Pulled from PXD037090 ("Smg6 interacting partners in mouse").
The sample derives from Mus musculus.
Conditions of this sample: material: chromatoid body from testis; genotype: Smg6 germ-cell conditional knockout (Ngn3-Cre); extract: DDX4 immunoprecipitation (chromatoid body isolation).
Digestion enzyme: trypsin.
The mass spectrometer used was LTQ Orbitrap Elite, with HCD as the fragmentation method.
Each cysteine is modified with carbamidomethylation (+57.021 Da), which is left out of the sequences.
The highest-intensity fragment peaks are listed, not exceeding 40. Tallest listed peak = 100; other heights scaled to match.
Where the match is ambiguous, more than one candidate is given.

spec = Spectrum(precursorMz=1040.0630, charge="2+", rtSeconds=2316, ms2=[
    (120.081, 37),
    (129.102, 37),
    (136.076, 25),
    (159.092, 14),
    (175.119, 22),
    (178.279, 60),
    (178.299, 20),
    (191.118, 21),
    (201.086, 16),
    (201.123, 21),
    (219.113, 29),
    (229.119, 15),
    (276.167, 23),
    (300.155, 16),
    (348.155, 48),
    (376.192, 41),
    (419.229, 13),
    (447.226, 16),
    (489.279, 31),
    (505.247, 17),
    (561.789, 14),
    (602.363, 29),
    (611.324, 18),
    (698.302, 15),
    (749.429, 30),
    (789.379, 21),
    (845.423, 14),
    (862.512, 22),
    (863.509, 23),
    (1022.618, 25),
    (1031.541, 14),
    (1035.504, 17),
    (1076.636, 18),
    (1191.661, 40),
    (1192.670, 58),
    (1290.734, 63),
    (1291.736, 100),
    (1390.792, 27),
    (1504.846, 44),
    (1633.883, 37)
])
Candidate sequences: {"FAEVENVVDTILFLLSNR": 0.99}
Modified residues: none
Source protein: L-xylulose reductase (Dcxr, Q91X52)
Location: 209-226
Taxon: Mus musculus
Order not shown by the fragments: F1-A2, E5-V7, T10-I11, S16-N17
Marked peaks:
120.08	imm. F
175.12	y(1)
191.12	a(2)
201.09	internal AE
201.12	internal LS
219.11	b(2)
229.12	internal EV
300.16	internal AEV
348.16	b(3)
376.19	y(3)
419.23	a(4)
447.23	b(4)
489.28	y(4)
602.36	y(5)
749.43	y(6)
789.38	b(7)
862.51	y(7)
863.51	y(7) isotope
1031.54	precursor-NH3++
1076.64	y(9)
1191.66	y(10)
1192.67	y(10) isotope
1290.73	y(11)